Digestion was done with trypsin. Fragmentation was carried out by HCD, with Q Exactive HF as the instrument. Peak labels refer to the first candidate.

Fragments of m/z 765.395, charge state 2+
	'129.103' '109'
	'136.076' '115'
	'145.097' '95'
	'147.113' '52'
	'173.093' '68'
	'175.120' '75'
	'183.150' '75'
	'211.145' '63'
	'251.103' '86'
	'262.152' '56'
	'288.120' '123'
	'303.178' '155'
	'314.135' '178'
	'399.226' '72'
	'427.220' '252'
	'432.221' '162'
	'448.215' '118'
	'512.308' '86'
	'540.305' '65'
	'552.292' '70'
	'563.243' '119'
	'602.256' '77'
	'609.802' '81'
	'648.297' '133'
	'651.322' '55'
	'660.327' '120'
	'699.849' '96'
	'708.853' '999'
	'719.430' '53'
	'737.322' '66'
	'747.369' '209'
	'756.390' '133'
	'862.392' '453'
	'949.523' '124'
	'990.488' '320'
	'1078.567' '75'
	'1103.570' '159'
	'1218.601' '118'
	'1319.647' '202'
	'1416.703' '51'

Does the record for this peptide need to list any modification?
No reportable modification.

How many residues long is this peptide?
A total of 13 residues.

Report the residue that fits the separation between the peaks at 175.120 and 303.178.
The gap amounts to 128.058; the matching residue is glutamine (Q) at residue mass 128.059.

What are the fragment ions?
y1 at 175.120, y2 at 303.178, y3 at 432.221, y5 at 648.297, y6 at 747.369, y7 at 862.392, y8 at 990.488, y9 at 1103.570, y9++ at 552.292, y10 at 1218.601, y10++ at 609.802, y11 at 1319.647, y11++ at 660.327, y12 at 1416.703, y12++ at 708.853, b2 at 211.145, b4 at 427.220, b5 at 540.305, y11-H2O++ at 651.322, y12-H2O++ at 699.849, a2 at 183.150, a4 at 399.226, a5 at 512.308, precursor-H2O++ at 756.390, internal PTD at 314.135

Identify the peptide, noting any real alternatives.
IPTDLKDVTDEQR
Chance of being right: 0.99
Lower-ranked matches: n/a

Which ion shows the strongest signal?
The ion at m/z 708.853 is y12++, corresponding to the last 12 residues (PTDLKDVTDEQR), charge 2+.